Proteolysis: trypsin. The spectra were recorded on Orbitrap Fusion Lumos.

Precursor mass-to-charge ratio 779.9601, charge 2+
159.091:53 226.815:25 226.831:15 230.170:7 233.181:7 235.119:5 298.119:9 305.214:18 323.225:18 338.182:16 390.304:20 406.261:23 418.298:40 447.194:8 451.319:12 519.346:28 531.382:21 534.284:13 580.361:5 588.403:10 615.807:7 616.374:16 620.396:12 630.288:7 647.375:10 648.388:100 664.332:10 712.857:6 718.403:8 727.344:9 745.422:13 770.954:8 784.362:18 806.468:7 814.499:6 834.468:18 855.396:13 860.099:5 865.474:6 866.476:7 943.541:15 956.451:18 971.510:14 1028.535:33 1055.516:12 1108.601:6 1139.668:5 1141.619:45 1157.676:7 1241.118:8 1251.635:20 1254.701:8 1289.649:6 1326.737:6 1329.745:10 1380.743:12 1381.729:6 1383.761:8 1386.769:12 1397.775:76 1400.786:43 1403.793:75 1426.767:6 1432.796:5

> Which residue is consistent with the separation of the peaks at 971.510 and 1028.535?
The spacing comes out at 57.025. That corresponds to glycine (G), residue mass 57.021.

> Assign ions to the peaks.
305.214 is whole tag | 390.304 is a1 | 418.298 is b1 | 531.382 is b2 | 588.403 is b3 | 616.374 is y5 | 745.422 is y6 | 770.954 is p-H2O++ | 814.499 is b5 | 943.541 is b6 | 971.510 is y8 | 1028.535 is y9 | 1139.668 is b8-H2O | 1141.619 is y10 | 1157.676 is b8

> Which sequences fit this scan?
[TMTpro]-ILGPEELTLNR (confidence 99%)